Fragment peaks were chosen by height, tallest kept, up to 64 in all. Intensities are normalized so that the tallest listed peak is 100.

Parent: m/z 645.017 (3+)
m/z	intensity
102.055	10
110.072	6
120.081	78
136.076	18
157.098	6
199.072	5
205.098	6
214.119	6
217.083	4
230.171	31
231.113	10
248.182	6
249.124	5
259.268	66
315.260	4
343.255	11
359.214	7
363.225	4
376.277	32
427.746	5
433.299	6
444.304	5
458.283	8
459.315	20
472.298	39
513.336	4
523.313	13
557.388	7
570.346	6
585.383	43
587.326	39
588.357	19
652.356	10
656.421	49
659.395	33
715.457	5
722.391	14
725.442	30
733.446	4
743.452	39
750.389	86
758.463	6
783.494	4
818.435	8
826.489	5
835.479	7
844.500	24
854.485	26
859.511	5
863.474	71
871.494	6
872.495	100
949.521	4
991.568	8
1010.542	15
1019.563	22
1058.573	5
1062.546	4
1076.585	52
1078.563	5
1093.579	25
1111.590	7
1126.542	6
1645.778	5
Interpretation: [+229.1629]-EVEYLFTVAEM[+15.9949]K[+229.1629]
Assignment confidence: 99%
PTMs: a TMT 6/10/11-plex tag on the N-terminus, oxidation on M11 and a TMT 6/10/11-plex tag on K12; Theoretical neutral mass: 1932.0320 Da; Matched intensity: 45%; Bond coverage: 10 of 11; Protein: Transcription-repair-coupling factor (mfd, P37474); Species: Bacillus subtilis; Residues whose order the peaks leave open: V8-A9
Interpreted peaks:
b4	750.389
Imm-F	120.081
b5	863.474
b3	587.326
y4-CH4SO	659.395
y1	376.277
cleaved tag	230.171
b7-H2O	1093.579
y2-CH4SO	459.315
y3-CH4SO	588.357
Imm-Y	136.076
b6	1010.542
a4	722.391
y2	523.313
y3	652.356
Imm-E	102.055
b2	458.283
b7	1111.590
a5	835.479
b1	359.214
y5-CH4SO	758.463
y6-CH4SO	859.511

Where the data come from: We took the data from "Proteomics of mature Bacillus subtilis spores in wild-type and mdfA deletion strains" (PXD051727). organism=Bacillus subtilis PY79. Sample conditions: strain: PY79; material: mature spores; extract: high pH reversed-phase peptide fraction; fraction: 4. The peptides come from proteins digested with trypsin. Instrument of acquisition: Orbitrap Fusion.